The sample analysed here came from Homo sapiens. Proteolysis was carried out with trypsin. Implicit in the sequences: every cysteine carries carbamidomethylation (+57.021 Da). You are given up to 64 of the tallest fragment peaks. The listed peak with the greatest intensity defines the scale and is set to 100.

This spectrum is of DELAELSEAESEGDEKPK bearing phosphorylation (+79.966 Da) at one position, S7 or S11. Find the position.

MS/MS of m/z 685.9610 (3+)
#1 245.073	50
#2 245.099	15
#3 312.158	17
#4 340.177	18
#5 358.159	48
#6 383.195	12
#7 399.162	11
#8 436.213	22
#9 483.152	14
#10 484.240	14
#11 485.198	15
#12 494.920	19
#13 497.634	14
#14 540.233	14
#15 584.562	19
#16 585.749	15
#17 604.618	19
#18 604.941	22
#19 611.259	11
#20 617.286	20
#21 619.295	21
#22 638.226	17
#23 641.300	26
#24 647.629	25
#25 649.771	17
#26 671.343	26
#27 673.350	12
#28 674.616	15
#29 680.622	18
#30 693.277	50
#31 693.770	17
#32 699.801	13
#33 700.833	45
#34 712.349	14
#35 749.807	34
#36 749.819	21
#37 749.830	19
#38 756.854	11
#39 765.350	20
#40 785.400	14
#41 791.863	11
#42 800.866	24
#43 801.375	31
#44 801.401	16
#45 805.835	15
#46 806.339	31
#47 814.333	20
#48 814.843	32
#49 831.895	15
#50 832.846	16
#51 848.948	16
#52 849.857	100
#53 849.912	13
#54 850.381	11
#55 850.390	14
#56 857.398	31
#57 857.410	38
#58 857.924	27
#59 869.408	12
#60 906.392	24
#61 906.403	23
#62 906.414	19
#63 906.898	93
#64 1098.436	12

The answer is S11, corresponding to DELAELSEAES[Phospho]EGDEKPK. Take y8^2 at 485.198 and y9 at 1098.436: this evidence fits S11 and not S7.

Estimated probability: 98%
Assignments: [(245.073, "b2"), (358.159, "b3"), (436.213, "y8-H3PO4^2"), (485.198, "y8^2"), (540.233, "b5-H2O"), (673.350, "y6"), (693.277, "y12^2"), (700.833, "y13-H3PO4^2"), (749.819, "y13^2"), (765.350, "y14-H3PO4^2"), (800.866, "y15-H3PO4^2"), (801.375, "y15-H3PO4^2+i"), (805.835, "y14-NH3^2"), (814.333, "y14^2"), (849.857, "y15^2"), (857.410, "y16-H3PO4^2"), (906.392, "b17-H3PO4^2"), (906.403, "y16^2"), (1098.436, "y9")]